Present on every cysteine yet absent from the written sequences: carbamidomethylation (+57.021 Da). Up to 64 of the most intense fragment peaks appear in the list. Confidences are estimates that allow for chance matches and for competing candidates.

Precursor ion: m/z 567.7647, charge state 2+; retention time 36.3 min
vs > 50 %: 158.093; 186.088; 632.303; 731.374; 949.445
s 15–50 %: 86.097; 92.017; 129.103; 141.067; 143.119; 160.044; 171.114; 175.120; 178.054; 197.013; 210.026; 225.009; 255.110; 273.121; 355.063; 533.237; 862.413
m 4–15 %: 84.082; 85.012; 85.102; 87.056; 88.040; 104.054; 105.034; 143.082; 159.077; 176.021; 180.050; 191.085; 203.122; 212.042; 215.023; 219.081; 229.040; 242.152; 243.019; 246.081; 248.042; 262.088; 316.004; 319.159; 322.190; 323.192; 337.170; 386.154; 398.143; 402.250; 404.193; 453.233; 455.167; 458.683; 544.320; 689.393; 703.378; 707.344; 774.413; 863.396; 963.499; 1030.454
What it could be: {"NASMVVENDR": "high, 99%"}
Formula: C44H75N15O18S
Theoretical neutral mass: 1133.5135 Da
Matched intensity: 58%
Cleavages seen: 7 of 9
Observed mass: 1133.515 Da
Annotated peaks: y1 +R = 175.120 | y3 +ND = 404.193 | y4 +E = 533.237 | y5 +V = 632.303 | y6 +V = 731.374 | y7 +M = 862.413 | y8 +S = 949.445 | b2 +NA = 186.088 | b3 +S = 273.121 | b3-H2O = 255.110 | b4-H2O = 386.154 | a1 = 87.056 | a2 = 158.093 | internal AS-H2O = 141.067 | internal AS = 159.077 | internal SM-CO = 191.085 | internal SM = 219.081 | immonium D = 88.040 | immonium M = 104.054

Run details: The protease used was trypsin. Note that the instrument was Q Exactive.